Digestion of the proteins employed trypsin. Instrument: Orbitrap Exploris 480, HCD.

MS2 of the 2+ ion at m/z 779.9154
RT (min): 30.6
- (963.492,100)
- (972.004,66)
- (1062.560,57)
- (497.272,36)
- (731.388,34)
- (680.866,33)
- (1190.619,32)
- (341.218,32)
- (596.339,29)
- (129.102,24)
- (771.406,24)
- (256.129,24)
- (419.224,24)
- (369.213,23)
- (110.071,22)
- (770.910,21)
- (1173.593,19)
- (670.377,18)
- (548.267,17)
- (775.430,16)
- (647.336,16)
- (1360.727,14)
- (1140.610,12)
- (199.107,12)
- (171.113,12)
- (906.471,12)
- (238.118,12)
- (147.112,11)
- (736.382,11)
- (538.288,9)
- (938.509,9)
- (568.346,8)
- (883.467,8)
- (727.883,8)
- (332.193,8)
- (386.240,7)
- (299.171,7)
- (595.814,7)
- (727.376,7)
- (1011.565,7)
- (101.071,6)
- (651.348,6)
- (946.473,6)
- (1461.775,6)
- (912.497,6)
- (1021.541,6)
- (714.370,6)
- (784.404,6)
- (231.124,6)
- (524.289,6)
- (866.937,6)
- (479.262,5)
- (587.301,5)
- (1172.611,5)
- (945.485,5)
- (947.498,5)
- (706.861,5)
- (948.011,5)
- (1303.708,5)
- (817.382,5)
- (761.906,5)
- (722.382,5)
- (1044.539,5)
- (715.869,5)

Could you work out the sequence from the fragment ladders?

The uncharged mass of the precursor at m/z 779.9154 (2+) is 1557.816 Da.

y series from the C-terminal end, starting value H2O + H+ (19.018):
y1 147.112: +128.094 = K
y3 332.193: +185.081 = tentatively A + N, or G + Q, order unknown
y4 419.224: +87.031 = S
y5 548.267: +129.043 = E
y6 647.336: +99.069 = V
y7 775.430: +128.094 = K
y8 906.471: +131.041 = M
y9 963.492: +57.021 = G
y10 1062.560: +99.068 = V
y11 1190.619: +128.059 = Q
y12 1303.708: +113.089 = L/I
y13 1360.727: +57.019 = G
y14 1461.775: +101.048 = T
Remainder from the last y ion to MH+: 97.05 = P

b ladder as read from the N-terminus, with a proton (1.007) as the base:
b2 199.107: +198.100 = tentatively P + T, order unknown
b3 256.129: +57.022 = G
b4 369.213: +113.084 = L/I
b5 497.272: +128.059 = Q
b6 596.339: +99.067 = V
b8 784.404: +188.065 = tentatively G + M, or S + T, order unknown
b9 912.497: +128.093 = K
b10 1011.565: +99.068 = V
b11 1140.610: +129.045 = E

Together the steps give PTGLQVGMKVES(185.081 Da)K, with each open stretch written as its mass. Mass does not tell L from I, so L stands for either.

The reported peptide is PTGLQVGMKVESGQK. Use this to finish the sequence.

185.081 Da is GQ, whose residues add up to 185.080.
The whole peptide comes to 1557.818 Da, against 1557.816 measured.

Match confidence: 99%
Peak annotations:
  101.071 imm. Q
  129.102 y1-H2O
  147.112 y1
  171.113 a2
  199.107 b2
  238.118 b3-H2O
  256.129 b3
  299.171 GLQ internal
  332.193 y3
  341.218 a4
  369.213 b4
  419.224 y4
  479.262 b5-H2O
  497.272 b5
  548.267 y5
  568.346 a6
  587.301 y11-NH3 2+
  595.814 y11 2+
  596.339 b6
  647.336 y6
  680.866 y13 2+
  706.861 b14 2+
  722.382 y14-H2O 2+
  731.388 y14 2+
  770.910 precursor-H2O 2+
  771.406 precursor-NH3 2+
  775.430 y7
  784.404 b8
  906.471 y8
  912.497 b9
  945.485 y9-H2O
  946.473 y9-NH3
  963.492 y9
  1011.565 b10
  1062.560 y10
  1140.610 b11
  1172.611 y11-H2O
  1173.593 y11-NH3
  1190.619 y11
  1303.708 y12
  1360.727 y13
  1461.775 y14